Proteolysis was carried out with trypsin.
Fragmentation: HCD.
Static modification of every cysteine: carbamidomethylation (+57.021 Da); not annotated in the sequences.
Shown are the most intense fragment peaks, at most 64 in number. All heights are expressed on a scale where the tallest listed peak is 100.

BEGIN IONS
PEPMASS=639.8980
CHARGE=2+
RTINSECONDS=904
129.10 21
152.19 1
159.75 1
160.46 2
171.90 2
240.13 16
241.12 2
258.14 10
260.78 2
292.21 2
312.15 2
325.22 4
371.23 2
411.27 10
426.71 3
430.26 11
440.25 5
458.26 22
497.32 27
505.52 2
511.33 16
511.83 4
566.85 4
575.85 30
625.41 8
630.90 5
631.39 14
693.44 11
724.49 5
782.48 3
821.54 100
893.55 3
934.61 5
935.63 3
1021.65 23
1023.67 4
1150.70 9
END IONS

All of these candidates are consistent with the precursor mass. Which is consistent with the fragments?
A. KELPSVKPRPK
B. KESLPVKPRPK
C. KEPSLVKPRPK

It's B: KESLPVKPRPK.

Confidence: 99%
Assignments:
821.54 → y7
575.85 → y10 2+
497.32 → y4
1021.65 → y9
458.26 → b4
129.10 → y1-H2O
240.13 → b2-H2O
511.33 → y9 2+
631.39 → prec-NH3 2+
430.26 → a4
411.27 → y7 2+
258.14 → b2
1150.70 → y10
625.41 → y5
630.90 → prec-H2O 2+
934.61 → y8
724.49 → y6
440.25 → b4-H2O
566.85 → b10 2+
325.22 → int PVK
782.48 → b7
241.12 → b2-NH3